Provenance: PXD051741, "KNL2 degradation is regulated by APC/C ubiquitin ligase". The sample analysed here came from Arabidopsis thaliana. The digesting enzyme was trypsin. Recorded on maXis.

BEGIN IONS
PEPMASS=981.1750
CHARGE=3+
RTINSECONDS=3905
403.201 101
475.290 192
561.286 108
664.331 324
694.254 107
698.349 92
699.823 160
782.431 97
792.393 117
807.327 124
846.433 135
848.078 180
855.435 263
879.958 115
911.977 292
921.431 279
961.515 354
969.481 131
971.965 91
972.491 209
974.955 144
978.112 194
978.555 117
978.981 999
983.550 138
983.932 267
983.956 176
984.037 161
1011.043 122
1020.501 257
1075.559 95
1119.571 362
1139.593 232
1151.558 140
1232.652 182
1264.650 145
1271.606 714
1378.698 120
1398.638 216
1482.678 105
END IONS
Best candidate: GVGTVSGPFHPFGGAIDIIVVEQPDGTFK, probability 0.90
Chemical formula: C136H205N33O40; Calculated mass: 2940.5022 Da; Share of listed intensity explained: 39%; Bonds covered: 8 of 28
Annotated peaks: 664.331 y6, 792.393 y7, 921.431 y8, 1020.501 y9, 1119.571 y10, 1232.652 y11, 879.958 y17++, 1264.650 y24++, 855.435 b18++, 911.977 b19++, 961.515 b20++, 1011.043 b21++, 1075.559 b22++, 1139.593 b23++, 846.433 b18-H2O++